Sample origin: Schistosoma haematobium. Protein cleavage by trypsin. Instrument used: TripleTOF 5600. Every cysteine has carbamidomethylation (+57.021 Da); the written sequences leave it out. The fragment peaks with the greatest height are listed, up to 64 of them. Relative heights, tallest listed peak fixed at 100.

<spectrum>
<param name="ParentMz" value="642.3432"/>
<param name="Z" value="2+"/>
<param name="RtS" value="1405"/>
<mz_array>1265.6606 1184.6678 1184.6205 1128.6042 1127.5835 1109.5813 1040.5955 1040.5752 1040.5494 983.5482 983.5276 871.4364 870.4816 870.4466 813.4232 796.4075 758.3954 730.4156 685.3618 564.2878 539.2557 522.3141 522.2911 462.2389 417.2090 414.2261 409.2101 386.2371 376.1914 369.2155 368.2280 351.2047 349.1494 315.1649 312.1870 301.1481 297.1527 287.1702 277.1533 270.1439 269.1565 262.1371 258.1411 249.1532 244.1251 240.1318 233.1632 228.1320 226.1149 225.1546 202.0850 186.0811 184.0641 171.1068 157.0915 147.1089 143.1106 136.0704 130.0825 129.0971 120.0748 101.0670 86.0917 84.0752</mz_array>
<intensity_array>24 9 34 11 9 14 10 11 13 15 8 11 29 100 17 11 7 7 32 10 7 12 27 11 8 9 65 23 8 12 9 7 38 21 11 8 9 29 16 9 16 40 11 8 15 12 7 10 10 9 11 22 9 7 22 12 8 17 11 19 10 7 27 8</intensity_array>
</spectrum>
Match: VGSGLGQYLFDK (0.99)
PTMs: none
Formula: C59H90N14O18
Precursor error: +12.5 ppm
Matched intensity: 43%
Bonds covered: 10 of 11
Measured neutral mass: 1282.672 Da
Order not fixed by the main ion series: D11-K12
Fragment ions: 870.4466 = y7+, 409.2101 = y3+, 262.1371 = y2+, 1184.6205 = y11+, 685.3618 = y5+, 522.2911 = y4+, 813.4232 = y6+, 244.1251 = b3+, 1109.5813 = y10-H2O+, 1040.5494 = y9+, 202.0850 = GSG internal, 796.4075 = y6-NH3+, 462.2389 = LGQY internal, 226.1149 = b3-H2O+, 564.2878 = y10++, 1127.5835 = y10+, 301.1481 = b4+, 983.5276 = y8+, 376.1914 = LFD internal, 539.2557 = YLFD internal